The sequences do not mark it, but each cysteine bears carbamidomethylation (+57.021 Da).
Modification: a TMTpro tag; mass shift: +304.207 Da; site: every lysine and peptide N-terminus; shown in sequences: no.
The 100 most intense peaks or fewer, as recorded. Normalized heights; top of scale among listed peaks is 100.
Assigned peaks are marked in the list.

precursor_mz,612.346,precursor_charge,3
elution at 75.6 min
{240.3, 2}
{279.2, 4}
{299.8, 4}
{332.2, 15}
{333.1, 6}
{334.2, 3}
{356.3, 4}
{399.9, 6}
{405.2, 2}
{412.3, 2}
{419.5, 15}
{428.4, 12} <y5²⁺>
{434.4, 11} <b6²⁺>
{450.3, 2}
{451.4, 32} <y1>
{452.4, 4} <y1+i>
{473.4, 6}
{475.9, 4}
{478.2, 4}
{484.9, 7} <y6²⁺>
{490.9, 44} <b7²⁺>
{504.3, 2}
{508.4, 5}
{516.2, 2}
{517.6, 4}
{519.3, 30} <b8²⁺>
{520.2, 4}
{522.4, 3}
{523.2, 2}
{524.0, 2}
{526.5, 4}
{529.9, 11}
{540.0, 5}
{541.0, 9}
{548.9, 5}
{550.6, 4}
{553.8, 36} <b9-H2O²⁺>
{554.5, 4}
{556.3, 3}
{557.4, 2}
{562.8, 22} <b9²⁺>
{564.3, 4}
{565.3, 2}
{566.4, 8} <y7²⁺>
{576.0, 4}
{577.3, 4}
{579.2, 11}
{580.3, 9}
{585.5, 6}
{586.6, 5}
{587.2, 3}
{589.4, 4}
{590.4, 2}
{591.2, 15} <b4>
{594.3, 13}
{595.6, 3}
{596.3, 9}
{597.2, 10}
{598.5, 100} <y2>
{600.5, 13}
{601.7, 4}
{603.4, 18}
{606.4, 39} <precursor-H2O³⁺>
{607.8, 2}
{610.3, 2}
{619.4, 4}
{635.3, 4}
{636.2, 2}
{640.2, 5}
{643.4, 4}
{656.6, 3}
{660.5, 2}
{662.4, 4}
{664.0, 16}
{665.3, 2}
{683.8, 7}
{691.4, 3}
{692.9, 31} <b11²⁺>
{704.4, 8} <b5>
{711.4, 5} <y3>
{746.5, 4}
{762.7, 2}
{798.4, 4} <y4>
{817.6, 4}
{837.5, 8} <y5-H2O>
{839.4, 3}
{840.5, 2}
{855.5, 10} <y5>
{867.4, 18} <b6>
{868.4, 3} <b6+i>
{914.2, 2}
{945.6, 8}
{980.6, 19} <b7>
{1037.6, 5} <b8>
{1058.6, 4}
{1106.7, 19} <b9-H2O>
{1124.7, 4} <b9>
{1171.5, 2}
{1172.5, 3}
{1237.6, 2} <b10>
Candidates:
* GDGGIYIGSIM[Oxidation]K 99%
PTMs: oxidation on M11
Molecular formula: C69[13C]14H137N15[15N]4O24S
Backbone bonds with an ion: 8 of 11
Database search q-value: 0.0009
Stretches of unproven order: G1-G4

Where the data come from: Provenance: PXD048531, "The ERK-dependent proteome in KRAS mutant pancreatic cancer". The sample material stems from Homo sapiens. Urea lysis, reduction/alkylation, LysC/trypsin digestion, TMTpro 16-plex labelling, high-pH RP fractionation (24 proteome fractions; Fe-NTA then TiO2 phosphoenrichment), nanoLC C18 120 min on Orbitrap Fusion Lumos, SPS-MS3 for proteome, HCD MS2 for phosphoproteome. The protease used was trypsin. Acquired on Orbitrap Fusion Lumos with CID. Fragment m/z values are accurate only to about 0.5.